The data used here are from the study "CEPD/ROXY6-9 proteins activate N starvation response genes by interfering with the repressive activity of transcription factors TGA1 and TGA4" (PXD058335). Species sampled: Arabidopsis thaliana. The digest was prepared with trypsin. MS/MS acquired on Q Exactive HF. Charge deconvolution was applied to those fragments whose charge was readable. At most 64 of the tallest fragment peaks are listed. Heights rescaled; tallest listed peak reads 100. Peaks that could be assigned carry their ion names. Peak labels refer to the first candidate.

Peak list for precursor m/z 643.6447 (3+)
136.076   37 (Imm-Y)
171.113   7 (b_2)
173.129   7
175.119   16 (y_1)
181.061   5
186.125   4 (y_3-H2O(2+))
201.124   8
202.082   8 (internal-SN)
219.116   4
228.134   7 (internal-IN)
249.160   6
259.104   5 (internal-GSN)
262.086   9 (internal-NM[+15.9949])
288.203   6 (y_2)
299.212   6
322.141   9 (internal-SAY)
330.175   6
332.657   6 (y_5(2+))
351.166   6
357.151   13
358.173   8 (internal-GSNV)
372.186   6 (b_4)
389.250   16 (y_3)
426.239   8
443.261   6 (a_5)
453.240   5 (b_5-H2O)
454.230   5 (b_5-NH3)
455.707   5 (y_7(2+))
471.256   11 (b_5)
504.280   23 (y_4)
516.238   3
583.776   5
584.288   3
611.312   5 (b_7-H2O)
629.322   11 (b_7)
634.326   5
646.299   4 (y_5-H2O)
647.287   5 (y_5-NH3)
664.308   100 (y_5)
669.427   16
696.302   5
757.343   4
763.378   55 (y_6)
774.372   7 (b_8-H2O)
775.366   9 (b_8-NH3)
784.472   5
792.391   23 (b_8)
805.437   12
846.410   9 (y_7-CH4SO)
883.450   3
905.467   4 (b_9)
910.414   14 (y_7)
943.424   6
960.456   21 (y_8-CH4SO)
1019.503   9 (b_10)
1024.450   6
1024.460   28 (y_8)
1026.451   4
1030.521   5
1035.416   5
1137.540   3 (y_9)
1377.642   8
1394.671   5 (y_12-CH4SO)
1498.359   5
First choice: IGSNVSAYINM[+15.9949]VC[+57.0215]DTLR
Conf.: 0.99
Could also be: none close
Mods: oxidation on M11 and carbamidomethylation on C13
Chemical formula: C80H133N23O28S2
Bond coverage: 13 of 16
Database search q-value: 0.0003
Source protein: Phragmoplastin DRP1C (DRP1C, Q8LF21)
Species: Arabidopsis thaliana
Residues whose order the peaks leave open: I1-G2, S3-N4, S6-A7